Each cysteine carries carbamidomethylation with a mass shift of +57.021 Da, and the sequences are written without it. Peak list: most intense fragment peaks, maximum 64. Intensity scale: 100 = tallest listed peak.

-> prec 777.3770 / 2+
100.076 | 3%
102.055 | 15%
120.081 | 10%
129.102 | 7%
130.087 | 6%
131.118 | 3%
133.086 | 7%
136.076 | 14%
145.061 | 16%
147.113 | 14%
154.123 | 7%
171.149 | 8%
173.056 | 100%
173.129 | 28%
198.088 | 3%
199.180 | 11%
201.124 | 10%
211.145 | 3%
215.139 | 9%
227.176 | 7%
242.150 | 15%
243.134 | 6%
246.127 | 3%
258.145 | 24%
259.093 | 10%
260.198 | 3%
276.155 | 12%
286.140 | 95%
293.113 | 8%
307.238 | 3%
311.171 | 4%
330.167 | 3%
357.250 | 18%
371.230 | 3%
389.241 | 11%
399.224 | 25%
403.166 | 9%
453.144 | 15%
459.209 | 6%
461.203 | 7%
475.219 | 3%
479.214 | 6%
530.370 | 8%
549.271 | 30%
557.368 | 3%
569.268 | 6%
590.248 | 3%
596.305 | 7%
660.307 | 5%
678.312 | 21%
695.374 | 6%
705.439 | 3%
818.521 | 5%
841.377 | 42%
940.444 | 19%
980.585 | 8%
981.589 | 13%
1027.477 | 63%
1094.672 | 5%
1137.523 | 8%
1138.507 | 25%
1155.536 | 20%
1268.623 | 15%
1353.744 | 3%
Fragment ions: 147.11 y1, 276.16 y2, 389.24 y3, 549.27 y4, 678.31 y5, 841.38 y6, 940.44 y7, 1027.48 y8, 1155.54 y9, 1268.62 y10, 173.06 b1, 286.14 b2, 399.22 b3, 129.10 y1-H2O, 130.09 y1-NH3, 660.31 y5-H2O, 1137.52 y9-H2O, 1138.51 y9-NH3, 569.27 y9-H2O(2+), 596.31 b5-H2O, 695.37 b6-H2O, 145.06 a1, 258.15 a2, 371.23 a3, 199.18 int. IL-CO, 215.14 int. IE-CO, 227.18 int. IL, 242.15 int. LQ, 243.13 int. IE, 293.11 int. YE, 403.17 int. ECI, 453.14 int. YEC, 479.21 int. SVYE, 102.06 Imm-E, 136.08 Imm-Y
Likeliest peptide: (+43.01)-EILQSVYECIEK - highly likely
Chemical formula: C67H108N16O24S
Calculated mass: 1552.7443 Da
Mass error: -3.1 ppm
Bonds covered: 11 of 11

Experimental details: Sample source (organism): Mus musculus. Sample details: strain: NIH3T3; material: cell lysate; extract: biotinylated 20(S)-hydroxycholesterol probe pulldown. Digestion was done with trypsin. Acquired with HCD fragmentation.